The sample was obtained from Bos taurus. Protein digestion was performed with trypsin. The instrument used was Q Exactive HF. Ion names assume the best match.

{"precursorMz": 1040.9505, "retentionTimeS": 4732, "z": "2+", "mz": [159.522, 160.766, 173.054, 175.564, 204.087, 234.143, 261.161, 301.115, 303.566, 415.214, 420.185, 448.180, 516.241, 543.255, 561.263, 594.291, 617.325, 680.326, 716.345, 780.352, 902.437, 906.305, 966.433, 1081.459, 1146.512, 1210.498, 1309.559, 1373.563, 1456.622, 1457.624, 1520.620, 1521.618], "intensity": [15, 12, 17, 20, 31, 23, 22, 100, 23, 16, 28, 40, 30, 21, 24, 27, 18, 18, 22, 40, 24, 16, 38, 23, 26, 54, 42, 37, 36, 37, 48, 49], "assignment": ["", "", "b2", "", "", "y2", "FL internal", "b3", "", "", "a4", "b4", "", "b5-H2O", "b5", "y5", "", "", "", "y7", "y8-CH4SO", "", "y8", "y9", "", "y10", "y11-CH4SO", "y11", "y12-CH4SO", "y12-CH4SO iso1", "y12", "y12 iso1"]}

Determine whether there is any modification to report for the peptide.
Yes. Present: oxidation on M14.

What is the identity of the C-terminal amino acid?
That is lysine (K).

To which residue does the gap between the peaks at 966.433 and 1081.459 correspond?
It works out to 115.026, which fits aspartate (D) (residue mass 115.027).

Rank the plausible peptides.
GDQFLFYEDWGENM(+15.99)VSK
Confidence in the match: firm, 99%

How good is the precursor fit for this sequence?
Computed m/z 1040.9515, giving -0.9 ppm error.

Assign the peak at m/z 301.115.
The peak at m/z 301.115 belongs to b3, i.e. the first 3 residues (GDQ), charge 1+.

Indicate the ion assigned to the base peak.
That's b3 at m/z 301.115, in other words the first 3 residues (GDQ), charge 1+.

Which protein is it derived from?
Acylamino-acid-releasing enzyme (APEH, P80227), residues 201 to 217.